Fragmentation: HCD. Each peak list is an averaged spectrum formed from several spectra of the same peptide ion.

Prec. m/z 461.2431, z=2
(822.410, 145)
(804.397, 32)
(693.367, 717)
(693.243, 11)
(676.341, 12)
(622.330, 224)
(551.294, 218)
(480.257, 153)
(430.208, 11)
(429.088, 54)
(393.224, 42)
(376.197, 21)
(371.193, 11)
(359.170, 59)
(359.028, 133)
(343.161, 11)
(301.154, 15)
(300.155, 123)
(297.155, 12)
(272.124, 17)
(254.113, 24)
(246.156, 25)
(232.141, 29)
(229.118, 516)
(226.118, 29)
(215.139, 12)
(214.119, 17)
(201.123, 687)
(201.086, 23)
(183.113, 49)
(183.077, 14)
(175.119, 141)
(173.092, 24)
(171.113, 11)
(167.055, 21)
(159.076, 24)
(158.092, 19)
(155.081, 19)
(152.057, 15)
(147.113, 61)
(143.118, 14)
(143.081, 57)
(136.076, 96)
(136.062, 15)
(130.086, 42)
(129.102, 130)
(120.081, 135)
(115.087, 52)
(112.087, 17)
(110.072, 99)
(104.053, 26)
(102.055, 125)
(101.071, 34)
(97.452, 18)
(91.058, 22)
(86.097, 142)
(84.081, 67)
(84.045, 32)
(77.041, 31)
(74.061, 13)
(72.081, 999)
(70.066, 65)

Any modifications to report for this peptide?
Modifications to report: none.

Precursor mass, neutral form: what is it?
It comes to 920.472 Da, via (m/z − 1.00728) × 2.

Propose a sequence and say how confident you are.
VEAAASFAR, probability 99%

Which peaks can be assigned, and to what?
  72.081 V immonium
  84.045 E-18 immonium
  102.055 E immonium
  112.087 R-17 immonium
  115.087 AA-28 internal
  120.081 F immonium
  143.081 AA internal
  158.092 y1-17
  159.076 AS internal
  173.092 EA-28 internal
  175.119 y1
  183.077 EA-18 internal
  201.086 EA internal
  201.123 a2
  214.119 AAA internal
  229.118 b2
  246.156 y2
  254.113 EAA-18 internal
  272.124 EAA internal
  300.155 b3
  301.154 AAAS internal
  343.161 EAAA internal
  371.193 b4
  376.197 y3-17
  393.224 y3
  480.257 y4
  551.294 y5
  622.330 y6
  693.367 y7
  804.397 y8-18
  822.410 y8